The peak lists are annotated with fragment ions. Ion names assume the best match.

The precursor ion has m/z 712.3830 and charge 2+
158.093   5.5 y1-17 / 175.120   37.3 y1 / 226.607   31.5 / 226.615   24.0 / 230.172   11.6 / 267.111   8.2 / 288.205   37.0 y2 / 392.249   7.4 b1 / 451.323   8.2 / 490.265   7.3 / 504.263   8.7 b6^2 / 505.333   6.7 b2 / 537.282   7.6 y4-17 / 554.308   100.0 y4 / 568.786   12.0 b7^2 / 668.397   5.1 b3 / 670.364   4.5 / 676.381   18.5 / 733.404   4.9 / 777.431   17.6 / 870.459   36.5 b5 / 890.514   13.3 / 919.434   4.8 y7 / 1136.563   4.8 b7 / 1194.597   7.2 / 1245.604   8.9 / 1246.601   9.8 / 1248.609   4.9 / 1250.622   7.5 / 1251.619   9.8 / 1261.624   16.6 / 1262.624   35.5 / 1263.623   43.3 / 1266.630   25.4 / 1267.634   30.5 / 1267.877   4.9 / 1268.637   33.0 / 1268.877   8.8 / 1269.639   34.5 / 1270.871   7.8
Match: [TMTpro]-SLYSDHELR [very high]
Chemical formula: C56[13C]7H99N15[15N]2O20 | Monoisotopic mass: 1422.7428 Da | Intensity explained: 38% | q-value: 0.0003 | Protein match: Large ribosomal subunit protein mL46 (Mrpl46, Q9EQI8) | Position in protein: 80-88 | Species: Mus musculus | Precursor neutral mass: 1422.751 Da

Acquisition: Sample species: Mus musculus. Recorded for this sample: run type: fraction series; material: neocortex; fraction: basic pH fraction 54. Digestion enzyme: trypsin. Acquired on Orbitrap Exploris 480 with HCD.